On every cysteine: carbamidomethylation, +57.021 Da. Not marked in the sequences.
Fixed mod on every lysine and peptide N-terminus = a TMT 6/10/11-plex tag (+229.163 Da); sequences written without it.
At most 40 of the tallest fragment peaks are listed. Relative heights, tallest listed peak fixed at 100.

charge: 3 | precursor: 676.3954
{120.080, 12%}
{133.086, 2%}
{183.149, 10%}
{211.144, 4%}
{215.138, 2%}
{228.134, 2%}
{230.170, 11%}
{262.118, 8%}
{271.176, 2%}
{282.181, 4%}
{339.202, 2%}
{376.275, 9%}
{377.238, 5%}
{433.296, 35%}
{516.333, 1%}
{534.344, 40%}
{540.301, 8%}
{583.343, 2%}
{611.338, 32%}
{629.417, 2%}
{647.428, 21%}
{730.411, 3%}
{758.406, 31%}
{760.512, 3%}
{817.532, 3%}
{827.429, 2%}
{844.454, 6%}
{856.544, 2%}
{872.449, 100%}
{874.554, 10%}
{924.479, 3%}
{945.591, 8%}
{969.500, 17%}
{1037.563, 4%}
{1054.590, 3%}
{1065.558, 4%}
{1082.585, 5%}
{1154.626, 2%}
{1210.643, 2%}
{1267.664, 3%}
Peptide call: FYAFNPLAGGLLTGK
Conf.: 99%
Close rivals: none
Elemental formula: C92[13C]8H153N19[15N]2O23
Calculated monoisotopic mass: 2026.1657 Da
Bonds covered: 14 of 14
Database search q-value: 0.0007
From protein: Aldo-keto reductase family 7 member A3 (AKR7A3, O95154)
Protein positions: 194-208
Observed mass: 2026.164 Da
Peak identities:
120.080,F immonium
183.149,PL-CO internal
211.144,PL internal
215.138,LT internal
228.134,GGL internal
230.170,cleaved tag
262.118,FN internal
282.181,PLA internal
339.202,PLAG internal
376.275,y1
377.238,b1
433.296,y2
516.333,y3-H2O
534.344,y3
540.301,b2
583.343,a3
611.338,b3
629.417,y4-H2O
647.428,y4
730.411,a4
758.406,b4
760.512,y5
817.532,y6
844.454,a5
856.544,y7-H2O
872.449,b5
874.554,y7
945.591,y8
969.500,b6
1054.590,a7
1065.558,b7-NH3
1082.585,b7
1210.643,b9
1267.664,b10

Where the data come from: The sample was prepared from Homo sapiens. Cleavage enzyme: trypsin. For these measurements the instrument was Q Exactive HF-X. Fragments with a clear isotope pattern were recalculated as singly charged ions.